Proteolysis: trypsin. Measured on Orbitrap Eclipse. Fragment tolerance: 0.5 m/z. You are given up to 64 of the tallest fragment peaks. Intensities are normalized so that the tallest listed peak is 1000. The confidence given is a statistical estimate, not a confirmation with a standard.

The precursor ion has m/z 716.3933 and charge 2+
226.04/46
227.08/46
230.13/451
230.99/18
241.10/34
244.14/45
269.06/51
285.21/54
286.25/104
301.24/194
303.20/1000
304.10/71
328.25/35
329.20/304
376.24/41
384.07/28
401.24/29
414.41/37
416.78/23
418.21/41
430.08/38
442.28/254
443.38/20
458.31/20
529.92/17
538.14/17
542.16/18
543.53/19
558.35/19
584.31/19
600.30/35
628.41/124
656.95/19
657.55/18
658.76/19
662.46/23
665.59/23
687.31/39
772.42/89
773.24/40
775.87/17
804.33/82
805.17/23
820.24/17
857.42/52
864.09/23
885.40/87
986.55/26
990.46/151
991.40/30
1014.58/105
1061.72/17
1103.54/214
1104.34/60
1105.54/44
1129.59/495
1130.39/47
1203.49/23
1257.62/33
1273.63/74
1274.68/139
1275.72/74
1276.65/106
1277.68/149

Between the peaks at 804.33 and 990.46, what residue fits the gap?
The observed gap, 186.13, agrees with the residue mass of tryptophan (W), 186.08.

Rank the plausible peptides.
{"[TMT6plex]-VLWSGLEDQR": "99%"}

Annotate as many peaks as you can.
mz,ion
303.20,y2
1129.59,b8
329.20,b1
442.28,b2
1103.54,y9
301.24,a1
990.46,y8
628.41,b3
1014.58,b7
286.25,y2-NH3
772.42,b5
885.40,b6
804.33,y7
1104.34,y9 M+1
285.21,y2-H2O
418.21,y3
773.24,b5 M+1
414.41,a2
600.30,a3
1257.62,b9
991.40,y8 M+1
401.24,y3-NH3
986.55,a7
805.17,y7 M+1
443.38,b2 M+1

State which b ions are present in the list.
b1, b2, b3, b5, b6, b7, b8 and b9.

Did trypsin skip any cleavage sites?
No, none.

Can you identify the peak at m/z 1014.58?
m/z 1014.58 is b7: the first 7 residues (VLWSGLE), charge 1+.

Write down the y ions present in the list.
y2, y3, y7, y8 and y9.